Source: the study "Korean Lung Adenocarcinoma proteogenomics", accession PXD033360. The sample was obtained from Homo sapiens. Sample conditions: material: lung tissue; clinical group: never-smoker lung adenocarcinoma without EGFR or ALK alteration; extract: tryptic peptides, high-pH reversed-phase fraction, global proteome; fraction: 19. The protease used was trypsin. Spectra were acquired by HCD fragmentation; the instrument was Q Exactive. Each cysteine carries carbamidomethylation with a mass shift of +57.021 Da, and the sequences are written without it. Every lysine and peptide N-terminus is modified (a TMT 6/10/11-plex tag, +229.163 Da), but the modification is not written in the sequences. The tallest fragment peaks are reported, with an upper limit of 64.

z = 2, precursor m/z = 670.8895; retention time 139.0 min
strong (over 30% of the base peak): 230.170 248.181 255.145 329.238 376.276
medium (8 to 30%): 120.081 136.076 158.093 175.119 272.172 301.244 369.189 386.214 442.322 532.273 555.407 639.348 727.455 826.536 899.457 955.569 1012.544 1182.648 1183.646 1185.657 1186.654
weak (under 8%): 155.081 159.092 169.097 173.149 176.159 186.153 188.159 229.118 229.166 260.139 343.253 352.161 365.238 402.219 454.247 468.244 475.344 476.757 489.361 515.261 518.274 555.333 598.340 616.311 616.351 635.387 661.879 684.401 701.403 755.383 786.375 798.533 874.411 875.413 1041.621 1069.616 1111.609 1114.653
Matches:
- VLLDGVQ[Deamidated]NPR [99%]
PTMs: deamidation on Q7; Monoisotopic mass: 1339.7663 Da; Precursor mass error: -1.3 ppm; Share of listed intensity explained: 52%; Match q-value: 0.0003; Taxon: Homo sapiens
Annotated peaks: y1-NH3 at 158.093, y1 at 175.119, intact tag at 230.170, y2-NH3 at 255.145, y2 at 272.172, a1 at 301.244, b1 at 329.238, y3-NH3 at 369.189, y3 at 386.214, b2 at 442.322, y4 at 515.261, b3 at 555.407, prec-H2O^2 at 661.879, b5 at 727.455, y7 at 786.375, y8 at 899.457, b7 at 955.569, y9 at 1012.544, a8 at 1041.621, b8 at 1069.616